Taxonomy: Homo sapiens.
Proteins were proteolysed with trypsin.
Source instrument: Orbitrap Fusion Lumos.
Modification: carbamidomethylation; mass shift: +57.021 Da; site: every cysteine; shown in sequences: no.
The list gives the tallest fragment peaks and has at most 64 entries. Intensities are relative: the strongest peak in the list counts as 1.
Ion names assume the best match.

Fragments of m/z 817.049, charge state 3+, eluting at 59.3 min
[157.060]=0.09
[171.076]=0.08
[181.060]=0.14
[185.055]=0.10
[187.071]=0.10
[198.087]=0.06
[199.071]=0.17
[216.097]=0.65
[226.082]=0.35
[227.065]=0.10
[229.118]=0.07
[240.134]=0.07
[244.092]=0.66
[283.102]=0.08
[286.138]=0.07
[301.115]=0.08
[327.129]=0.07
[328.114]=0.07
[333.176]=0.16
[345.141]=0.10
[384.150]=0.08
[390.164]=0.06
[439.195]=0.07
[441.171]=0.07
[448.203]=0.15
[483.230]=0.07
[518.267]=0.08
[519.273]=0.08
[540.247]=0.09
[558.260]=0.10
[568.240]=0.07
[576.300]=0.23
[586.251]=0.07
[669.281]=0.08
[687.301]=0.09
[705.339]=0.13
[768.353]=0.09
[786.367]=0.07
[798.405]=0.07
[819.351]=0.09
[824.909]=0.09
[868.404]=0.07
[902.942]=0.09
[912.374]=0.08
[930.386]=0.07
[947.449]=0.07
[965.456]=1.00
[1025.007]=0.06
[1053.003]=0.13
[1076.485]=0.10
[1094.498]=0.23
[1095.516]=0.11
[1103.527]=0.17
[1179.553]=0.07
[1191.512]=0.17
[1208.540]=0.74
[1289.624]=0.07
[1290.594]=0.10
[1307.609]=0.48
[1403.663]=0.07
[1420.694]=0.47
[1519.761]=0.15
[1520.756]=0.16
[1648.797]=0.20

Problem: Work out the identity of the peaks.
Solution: 333.176 is y3 +GEK, 448.203 is y4 +D, 576.300 is y5 +K, 705.339 is y6 +E, 868.404 is y7 +Y, 965.456 is y8 +P, 483.230 is y8^2+, 1094.498 is y9 +E, 1208.540 is y10 +N, 1307.609 is y11 +V, 1420.694 is y12 +L, 1519.761 is y13 +V, 1648.797 is y14 +E, 824.909 is y14^2+, 1053.003 is y20^2+, 1103.527 is y21^2+ +T, 244.092 is b2 +NE, 345.141 is b3 +T, 930.386 is b10, 947.449 is y8-18, 1076.485 is y9-18, 1191.512 is y10-17, 1290.594 is y11-17, 1403.663 is y12-17, 226.082 is b2-18, 227.065 is b2-17, 327.129 is b3-18, 328.114 is b3-17, 384.150 is b4-18, 441.171 is b5-18, 912.374 is b10-18, 216.097 is a2, 187.071 is int(GE), 229.118 is int(VE), 286.138 is int(EGV), 301.115 is int(GGGE), 390.164 is int(EPY), 1520.756 is y13 13C

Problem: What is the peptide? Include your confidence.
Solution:
1) NETGGGEGVEVLVNEPYEKDGEK: confident

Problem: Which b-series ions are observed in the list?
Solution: b2, b3 and b10.

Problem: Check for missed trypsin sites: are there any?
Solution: 1 found, after K19.

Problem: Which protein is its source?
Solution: Phosphatidylinositol transfer protein alpha isoform (PITPNA, Q00169), residues 32 to 54.

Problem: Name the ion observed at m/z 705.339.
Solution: Identity of m/z 705.339: y6 - the last 6 residues (EKDGEK), charge 1+.